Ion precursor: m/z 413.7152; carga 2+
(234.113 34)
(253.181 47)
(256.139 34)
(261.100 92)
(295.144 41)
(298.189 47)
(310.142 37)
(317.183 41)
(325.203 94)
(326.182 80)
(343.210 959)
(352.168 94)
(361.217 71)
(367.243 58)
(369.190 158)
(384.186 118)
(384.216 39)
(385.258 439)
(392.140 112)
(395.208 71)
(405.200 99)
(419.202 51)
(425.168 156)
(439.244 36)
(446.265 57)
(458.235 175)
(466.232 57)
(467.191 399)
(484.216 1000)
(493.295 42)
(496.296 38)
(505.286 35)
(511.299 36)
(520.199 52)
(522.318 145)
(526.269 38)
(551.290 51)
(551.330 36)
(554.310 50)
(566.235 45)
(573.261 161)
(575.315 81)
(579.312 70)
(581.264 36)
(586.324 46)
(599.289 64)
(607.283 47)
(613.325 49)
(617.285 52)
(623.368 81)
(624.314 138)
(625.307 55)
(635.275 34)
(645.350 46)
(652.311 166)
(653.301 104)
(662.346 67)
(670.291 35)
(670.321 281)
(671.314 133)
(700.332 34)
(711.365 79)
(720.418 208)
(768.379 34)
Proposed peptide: RPDDPAR 0.99
Modified residues: none; Theoretical neutral mass: 825.4093 Da; Matched intensity: 55%; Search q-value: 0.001; Protein: Dynamin-1 (DNM1, Q05193); Residues: 318-324; Taxon: Homo sapiens; Observed mass: 825.416 Da; Specificity: one end was not made by the enzyme; Order not shown by the fragments: none
Identified fragments: y3-NH3 326.182, y3 343.210, b3-NH3 352.168, b3 369.190, prec-NH3 2+ 405.200, internal PDDP 425.168, y4 458.235, b4-NH3 467.191, b4 484.216, y5 573.261, b5 581.264, a6 624.314, b6-NH3 635.275, b6 652.311, y6-NH3 653.301, y6 670.321

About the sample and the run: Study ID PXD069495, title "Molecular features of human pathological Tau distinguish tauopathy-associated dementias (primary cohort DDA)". The sample derives from Homo sapiens. Digest: trypsin. Instrument of acquisition: timsTOF Pro.